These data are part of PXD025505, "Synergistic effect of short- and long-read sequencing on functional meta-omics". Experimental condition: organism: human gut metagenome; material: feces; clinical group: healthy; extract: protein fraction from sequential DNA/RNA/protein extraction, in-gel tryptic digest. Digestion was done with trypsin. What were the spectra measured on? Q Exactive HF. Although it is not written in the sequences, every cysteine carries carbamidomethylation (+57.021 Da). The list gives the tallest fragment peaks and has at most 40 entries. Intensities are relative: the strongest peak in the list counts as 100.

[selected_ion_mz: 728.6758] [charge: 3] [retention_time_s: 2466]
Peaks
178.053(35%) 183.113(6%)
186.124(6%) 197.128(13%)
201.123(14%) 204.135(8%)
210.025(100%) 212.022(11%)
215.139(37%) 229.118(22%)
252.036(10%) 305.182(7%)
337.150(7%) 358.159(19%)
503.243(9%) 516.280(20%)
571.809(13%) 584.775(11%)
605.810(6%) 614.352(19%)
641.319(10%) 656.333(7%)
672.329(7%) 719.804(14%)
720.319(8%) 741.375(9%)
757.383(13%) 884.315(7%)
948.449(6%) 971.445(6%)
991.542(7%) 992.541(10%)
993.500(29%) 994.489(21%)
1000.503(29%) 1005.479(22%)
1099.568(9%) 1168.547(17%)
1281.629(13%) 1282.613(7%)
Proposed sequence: EIADNCSILYGGSCKPSNAK, 90%
Modifications: only the fixed ones
Chemical formula: C90H146N26O33S2
Share of listed intensity explained: 28%
Interpreted peaks: 201.12 is y2-NH3+, 215.14 is a2+, 503.24 is y10++, 516.28 is y5+, 584.78 is y11++, 641.32 is y12++, 741.38 is y14++, 948.45 is y9+, 971.45 is y18++, 1005.48 is y10+, 1168.55 is y11+, 1281.63 is y12+